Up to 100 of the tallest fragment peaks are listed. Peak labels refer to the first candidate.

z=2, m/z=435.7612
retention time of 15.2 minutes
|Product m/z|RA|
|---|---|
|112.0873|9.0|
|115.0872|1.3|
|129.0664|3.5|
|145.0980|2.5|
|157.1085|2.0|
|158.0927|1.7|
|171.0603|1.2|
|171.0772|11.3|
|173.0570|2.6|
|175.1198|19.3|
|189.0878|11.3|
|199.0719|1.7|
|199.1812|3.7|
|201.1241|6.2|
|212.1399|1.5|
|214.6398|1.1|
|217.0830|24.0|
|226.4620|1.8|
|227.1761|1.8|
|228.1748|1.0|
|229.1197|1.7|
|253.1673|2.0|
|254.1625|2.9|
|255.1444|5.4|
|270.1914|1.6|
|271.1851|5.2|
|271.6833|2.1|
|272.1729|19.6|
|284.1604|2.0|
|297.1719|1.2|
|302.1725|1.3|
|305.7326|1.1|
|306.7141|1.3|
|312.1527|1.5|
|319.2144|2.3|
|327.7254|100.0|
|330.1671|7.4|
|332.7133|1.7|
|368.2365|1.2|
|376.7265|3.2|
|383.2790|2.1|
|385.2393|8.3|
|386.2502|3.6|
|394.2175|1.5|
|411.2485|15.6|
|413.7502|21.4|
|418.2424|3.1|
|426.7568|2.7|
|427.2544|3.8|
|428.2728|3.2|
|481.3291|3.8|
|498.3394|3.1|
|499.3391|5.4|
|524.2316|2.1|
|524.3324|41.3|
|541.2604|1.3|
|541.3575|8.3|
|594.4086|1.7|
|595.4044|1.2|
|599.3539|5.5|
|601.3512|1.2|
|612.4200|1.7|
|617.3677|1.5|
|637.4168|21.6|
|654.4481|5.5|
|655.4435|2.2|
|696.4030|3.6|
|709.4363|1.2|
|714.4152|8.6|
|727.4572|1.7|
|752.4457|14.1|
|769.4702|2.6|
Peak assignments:
- 112.0873: imm. R-17
- 157.1085: y_1-18
- 158.0927: y_1-17
- 175.1198: y_1
- 189.0878: a_2
- 199.0719: b_2-18
- 199.1812: int(IL-28)
- 201.1241: int(DI-28)
- 217.0830: b_2
- 227.1761: int(IL)
- 229.1197: int(DI)
- 254.1625: y_2-18
- 255.1444: y_2-17
- 270.1914: int(LR)
- 271.1851: y_4^2+
- 272.1729: y_2
- 302.1725: a_3
- 319.2144: y_5-17^2+
- 327.7254: y_5^2+
- 330.1671: b_3
- 376.7265: y_6-17^2+
- 383.2790: int(ILR)
- 385.2393: y_6^2+
- 411.2485: y_3-17
- 426.7568: precursor-18^2+
- 427.2544: precursor-17^2+
- 428.2728: y_3
- 524.3324: y_4-17
- 541.3575: y_4
- 599.3539: b_5
- 637.4168: y_5-17
- 654.4481: y_5
- 696.4030: b_6
- 752.4457: y_6-17
- 769.4702: y_6
Peptide candidates: {"TDILRPR": 0.85, "TDIIRPR": 0.15}
These differ only by I and L, which have the same mass.
Formula: C37H67N13O11; Calculated monoisotopic mass: 869.5083 Da; Error: -0.5 ppm; Matched intensity: 77%; Bond coverage: 6 of 6; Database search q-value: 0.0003; Order not fixed by the main ion series: none

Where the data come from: The sample was digested using trypsin. Fragmentation used: HCD.